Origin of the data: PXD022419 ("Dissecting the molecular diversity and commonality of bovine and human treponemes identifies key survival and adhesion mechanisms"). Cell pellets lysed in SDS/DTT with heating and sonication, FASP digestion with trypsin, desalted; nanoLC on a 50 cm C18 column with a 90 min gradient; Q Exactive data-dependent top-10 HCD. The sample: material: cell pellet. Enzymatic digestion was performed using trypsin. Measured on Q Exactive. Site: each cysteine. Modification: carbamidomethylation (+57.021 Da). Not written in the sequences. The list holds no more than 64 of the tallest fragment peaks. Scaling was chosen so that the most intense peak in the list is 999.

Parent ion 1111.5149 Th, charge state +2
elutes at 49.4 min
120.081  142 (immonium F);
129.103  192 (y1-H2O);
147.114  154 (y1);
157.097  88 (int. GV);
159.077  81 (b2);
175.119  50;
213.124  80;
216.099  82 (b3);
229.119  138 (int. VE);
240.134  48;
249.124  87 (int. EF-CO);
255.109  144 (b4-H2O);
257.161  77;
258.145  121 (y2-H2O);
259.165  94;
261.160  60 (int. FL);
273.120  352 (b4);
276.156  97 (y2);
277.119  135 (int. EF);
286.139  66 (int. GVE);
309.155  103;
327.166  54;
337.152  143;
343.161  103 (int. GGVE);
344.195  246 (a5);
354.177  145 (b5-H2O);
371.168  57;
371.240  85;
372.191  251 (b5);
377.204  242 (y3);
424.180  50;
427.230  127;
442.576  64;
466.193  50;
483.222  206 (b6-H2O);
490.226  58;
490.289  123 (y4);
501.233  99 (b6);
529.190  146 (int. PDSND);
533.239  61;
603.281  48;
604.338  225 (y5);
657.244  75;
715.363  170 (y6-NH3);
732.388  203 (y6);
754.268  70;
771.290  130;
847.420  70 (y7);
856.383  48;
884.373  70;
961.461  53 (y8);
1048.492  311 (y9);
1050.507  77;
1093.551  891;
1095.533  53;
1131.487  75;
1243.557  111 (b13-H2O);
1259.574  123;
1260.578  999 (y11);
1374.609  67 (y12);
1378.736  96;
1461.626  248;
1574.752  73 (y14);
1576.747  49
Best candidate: SAGGVEFLSNPDSNDQNLTEK
How sure: very strong
PTMs: none
Chemical formula: C92H144N26O38
Backbone bonds with an ion: 17 of 20
Precursor neutral mass: 2221.015 Da
Order not fixed by the main ion series: S1-A2, L8-S9, P11-D12